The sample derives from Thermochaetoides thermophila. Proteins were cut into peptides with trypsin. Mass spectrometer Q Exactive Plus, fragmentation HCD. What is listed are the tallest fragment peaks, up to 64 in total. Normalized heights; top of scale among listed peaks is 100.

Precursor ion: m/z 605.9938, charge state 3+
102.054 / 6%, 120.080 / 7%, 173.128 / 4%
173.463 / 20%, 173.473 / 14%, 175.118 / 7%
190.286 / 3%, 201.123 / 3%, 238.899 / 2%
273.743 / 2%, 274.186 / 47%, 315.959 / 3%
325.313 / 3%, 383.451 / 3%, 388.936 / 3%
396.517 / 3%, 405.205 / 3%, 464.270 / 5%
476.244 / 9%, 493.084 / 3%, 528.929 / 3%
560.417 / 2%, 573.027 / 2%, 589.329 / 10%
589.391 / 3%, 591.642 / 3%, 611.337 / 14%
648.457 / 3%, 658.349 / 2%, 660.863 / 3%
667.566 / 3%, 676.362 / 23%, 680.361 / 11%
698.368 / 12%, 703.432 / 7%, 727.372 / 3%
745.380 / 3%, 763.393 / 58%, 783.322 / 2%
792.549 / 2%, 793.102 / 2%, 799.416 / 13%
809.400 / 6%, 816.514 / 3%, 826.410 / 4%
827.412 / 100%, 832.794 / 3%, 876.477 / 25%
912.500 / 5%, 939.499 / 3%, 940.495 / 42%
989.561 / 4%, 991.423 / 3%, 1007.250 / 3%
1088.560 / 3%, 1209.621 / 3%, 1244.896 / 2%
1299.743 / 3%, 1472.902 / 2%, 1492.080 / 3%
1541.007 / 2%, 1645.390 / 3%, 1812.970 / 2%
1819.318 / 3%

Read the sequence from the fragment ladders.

The neutral mass calculated from the precursor m/z 605.9938 and charge 3+ is 1814.960 Da.

In the y series, reading runs from the C-terminus and begins at water plus a proton (19.018):
y1 175.118: +156.100 = R
y2 274.186: +99.068 = V
y4 476.244: +202.058 = perhaps A + M, or D + S (order unknown)
y5 589.329: +113.085 = L/I
y6 676.362: +87.033 = S
y7 763.393: +87.031 = S
y8 876.477: +113.084 = L/I
y9 989.561: +113.084 = L/I
The whole peptide (MH+) lies 826.41 above the last y ion, matching an unresolved gap

Beginning at a proton (1.007), read the b ions from the N-terminus:
b2 464.270: +463.263 = perhaps A + Y, or F + S, or H + P, after taking off the terminal +229.16 (order unknown)
b3 611.337: +147.067 = F
b4 698.368: +87.031 = S
b5 827.412: +129.044 = E
b6 940.495: +113.083 = L/I

Together the steps give [463.263]FSELLSSL[202.058]VR, with each open stretch written as its mass. L = Leu or Ile.

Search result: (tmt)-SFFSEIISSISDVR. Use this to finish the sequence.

Gap 463.263 -> (tmt)-SF (463.263)
Gap 202.058 -> SD (202.059)
Whole peptide: calculated 1814.962 Da, measured 1814.960.

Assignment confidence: 0.99
Peak labels: 175.118 -> y1 | 274.186 -> y2 | 476.244 -> y4 | 589.329 -> y5 | 676.362 -> y6 | 763.393 -> y7 | 876.477 -> y8 | 989.561 -> y9 | 464.270 -> b2 | 611.337 -> b3 | 698.368 -> b4 | 827.412 -> b5 | 940.495 -> b6 | 658.349 -> y6-H2O | 745.380 -> y7-H2O | 680.361 -> b4-H2O | 809.400 -> b5-H2O | 799.416 -> a5 | 912.500 -> a6 | 173.128 -> IS-CO internal | 201.123 -> IS internal | 102.054 -> Imm-E | 120.080 -> Imm-F